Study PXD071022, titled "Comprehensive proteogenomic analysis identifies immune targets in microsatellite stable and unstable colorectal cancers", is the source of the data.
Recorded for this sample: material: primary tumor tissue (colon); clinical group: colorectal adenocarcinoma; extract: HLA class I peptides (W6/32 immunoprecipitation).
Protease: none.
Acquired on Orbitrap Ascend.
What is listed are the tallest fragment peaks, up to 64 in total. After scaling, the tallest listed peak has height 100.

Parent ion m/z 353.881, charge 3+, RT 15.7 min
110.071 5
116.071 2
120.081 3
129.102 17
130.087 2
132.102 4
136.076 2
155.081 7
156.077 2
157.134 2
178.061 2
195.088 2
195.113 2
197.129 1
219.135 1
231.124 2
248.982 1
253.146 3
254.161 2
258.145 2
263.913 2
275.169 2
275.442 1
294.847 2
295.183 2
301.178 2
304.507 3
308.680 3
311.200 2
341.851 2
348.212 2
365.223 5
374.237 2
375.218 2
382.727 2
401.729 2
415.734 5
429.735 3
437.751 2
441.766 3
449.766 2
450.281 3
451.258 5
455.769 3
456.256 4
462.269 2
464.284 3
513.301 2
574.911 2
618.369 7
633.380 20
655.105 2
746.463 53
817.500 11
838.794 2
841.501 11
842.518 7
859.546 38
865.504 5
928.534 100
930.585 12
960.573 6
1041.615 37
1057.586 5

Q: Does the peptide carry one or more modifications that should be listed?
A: No, none to report.

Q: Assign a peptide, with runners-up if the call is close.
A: EAIKRSRSL
Certainty: 99%

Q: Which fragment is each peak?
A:
928.534: b8
746.463: y6
859.546: y7
930.585: y8
841.501: b7
842.518: y7-17
618.369: y5
365.223: y6-17^2
132.102: y1
456.256: b8-17^2
455.769: b8-18^2
301.178: y5-17^2
462.269: y4
219.135: y2